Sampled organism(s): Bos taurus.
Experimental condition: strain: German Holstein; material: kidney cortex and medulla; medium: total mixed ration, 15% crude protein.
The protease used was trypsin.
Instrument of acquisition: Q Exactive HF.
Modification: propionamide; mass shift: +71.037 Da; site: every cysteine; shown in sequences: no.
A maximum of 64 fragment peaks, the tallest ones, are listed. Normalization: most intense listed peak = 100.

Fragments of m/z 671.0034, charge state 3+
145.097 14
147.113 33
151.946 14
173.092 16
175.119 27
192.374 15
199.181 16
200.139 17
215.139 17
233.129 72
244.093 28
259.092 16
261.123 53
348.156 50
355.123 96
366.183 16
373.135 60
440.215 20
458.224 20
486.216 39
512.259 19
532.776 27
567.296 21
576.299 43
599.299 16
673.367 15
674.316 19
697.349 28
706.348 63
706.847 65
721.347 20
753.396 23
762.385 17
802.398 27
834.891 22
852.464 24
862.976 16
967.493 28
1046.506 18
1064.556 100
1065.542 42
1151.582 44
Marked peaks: 175.12 [y(1) +R] | 1064.56 [y(9)] | 532.78 [y(9)(2+)] | 1151.58 [y(10) +S] | 576.30 [y(10)(2+)] | 706.85 [y(12)(2+) +NF] | 486.22 [b(5)] | 599.30 [b(6) +L] | 567.30 [y(10)-H2O(2+)] | 458.22 [a(5)]
Candidate peptides:
1. ADLGELNFSLCYLPTAGR | favoured, 65%
Observed mass: 2009.988 Da